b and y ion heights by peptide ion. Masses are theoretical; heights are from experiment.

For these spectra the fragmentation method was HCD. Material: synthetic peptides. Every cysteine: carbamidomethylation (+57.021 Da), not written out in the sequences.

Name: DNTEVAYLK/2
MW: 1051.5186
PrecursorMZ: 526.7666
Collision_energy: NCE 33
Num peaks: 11
147.113 64 y1
230.077 66 b2
260.197 66 y2
331.125 12 b3
423.260 53 y3
460.167 5 b4
494.297 90 y4
593.366 100 y5
722.408 61 y6
823.456 66 y7
906.420 3 b8

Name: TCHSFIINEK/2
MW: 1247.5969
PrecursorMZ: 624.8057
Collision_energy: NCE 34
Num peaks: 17
147.113 100 y1
262.086 63 b2
276.155 91 y2
390.198 66 y3
399.145 41 b3
486.177 23 b4
494.267 87 y8²⁺
503.282 54 y4
574.282 14 y9²⁺
616.366 23 y5
633.245 33 b5
746.329 47 b6
763.435 38 y6
850.467 94 y7
859.413 18 b7
987.526 47 y8
1147.556 4 y9

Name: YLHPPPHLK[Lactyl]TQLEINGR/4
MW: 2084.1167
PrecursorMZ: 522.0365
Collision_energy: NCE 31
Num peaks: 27
173.595 2 y3²⁺
175.119 35 y1
232.140 18 y2
277.155 10 b2
304.663 1 b5²⁺
346.183 78 y3
385.882 4 b9³⁺
414.214 83 b3
419.564 12 b10³⁺
421.719 7 b7²⁺
459.267 100 y4
511.266 5 b4
578.319 28 b9²⁺
588.310 47 y5
628.843 18 b10²⁺
692.872 22 b11²⁺
701.394 14 y6
705.372 4 b6
739.410 6 y12²⁺
749.414 10 b12²⁺
813.936 5 b13²⁺
829.453 3 y7
842.431 2 b7
870.478 1 b14²⁺
927.499 1 b15²⁺
955.515 5 b8
1155.631 5 b9

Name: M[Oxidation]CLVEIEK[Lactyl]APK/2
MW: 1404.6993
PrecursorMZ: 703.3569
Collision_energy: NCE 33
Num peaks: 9
147.113 17 y1
244.166 64 y2
315.203 33 y3
515.319 27 y4
644.361 29 y5
757.445 42 y6
886.488 89 y7
985.556 100 y8
1098.641 46 y9

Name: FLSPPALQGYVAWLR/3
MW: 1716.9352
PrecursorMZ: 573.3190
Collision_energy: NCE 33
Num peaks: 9
175.119 100 y1
261.160 16 b2
474.282 13 y3
542.297 15 b5
545.319 19 y4
644.388 21 y5
864.473 22 y7
992.531 10 y8
1273.705 14 y11

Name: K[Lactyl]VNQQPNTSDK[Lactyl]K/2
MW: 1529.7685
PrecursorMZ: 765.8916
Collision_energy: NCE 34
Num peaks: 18
147.113 100 y1
300.192 16 b2
347.229 20 y2
414.235 9 b3
462.256 6 y3
542.293 10 b4
549.288 8 y4
616.299 4 y10²⁺
650.336 9 y5
665.833 2 y11²⁺
670.352 7 b5
764.378 4 y6
861.431 77 y7
881.448 2 b7
989.490 4 y8
1117.548 4 y9
1231.591 24 y10
1330.660 3 y11

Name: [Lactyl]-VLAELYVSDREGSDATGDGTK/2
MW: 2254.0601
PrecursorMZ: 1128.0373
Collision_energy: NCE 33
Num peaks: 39
147.113 23 y1
172.097 6 b1
248.160 15 y2
285.181 100 b2
305.182 60 y3
356.218 89 b3
420.209 9 y4
477.230 25 y5
485.261 83 b4
578.278 15 y6
597.273 7 y12²⁺
598.345 27 b5
649.315 20 y7
747.837 4 y15²⁺
761.408 4 b6
764.342 6 y8
829.369 6 y16²⁺
851.374 4 y9
885.911 14 y17²⁺
908.396 6 y10
950.432 5 y18²⁺
985.951 7 y19²⁺
1037.438 4 y11
1042.493 4 y20²⁺
1193.539 16 y12
1218.636 4 b10
1308.566 6 y13
1347.679 5 b11
1395.598 28 y14
1491.733 3 b13
1494.667 23 y15
1606.760 22 b14
1657.730 25 y16
1677.797 3 b15
1770.814 6 y17
1835.866 4 b17
1899.857 6 y18
1950.893 14 b18
1970.894 7 y19

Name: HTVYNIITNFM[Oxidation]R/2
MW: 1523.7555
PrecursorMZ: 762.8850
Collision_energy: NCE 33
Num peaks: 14
175.119 25 y1
239.114 100 b2
338.182 17 b3
501.246 6 b4
615.289 11 b5
684.313 13 y5
728.373 6 b6
797.397 16 y6
841.457 3 b7
910.482 7 y7
1024.524 13 y8
1187.588 23 y9
1286.656 21 y10
1387.704 14 y11

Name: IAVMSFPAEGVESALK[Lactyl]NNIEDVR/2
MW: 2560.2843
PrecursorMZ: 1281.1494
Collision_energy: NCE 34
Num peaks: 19
175.119 32 y1
185.128 38 b2
274.187 100 y2
284.197 31 b3
389.214 16 y3
631.341 7 y5
745.384 14 y6
859.427 28 y7
956.984 7 y17²⁺
1059.543 30 y8
1172.627 18 y9
1243.664 14 y10
1330.696 31 y11
1459.739 28 y12
1615.829 40 y14
1744.871 14 y15
1815.908 8 y16
1816.915 8 b17
1912.961 53 y17

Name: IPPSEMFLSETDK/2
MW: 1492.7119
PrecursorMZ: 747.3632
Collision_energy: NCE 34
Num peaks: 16
147.113 14 y1
211.144 19 b2
262.140 8 y2
363.187 10 y3
492.230 5 y4
579.262 19 y5
642.295 18 y11²⁺
690.821 100 y12²⁺
692.346 14 y6
802.380 6 b7
839.415 13 y7
970.455 13 y8
1099.498 7 y9
1186.530 17 y10
1283.582 76 y11
1380.635 2 y12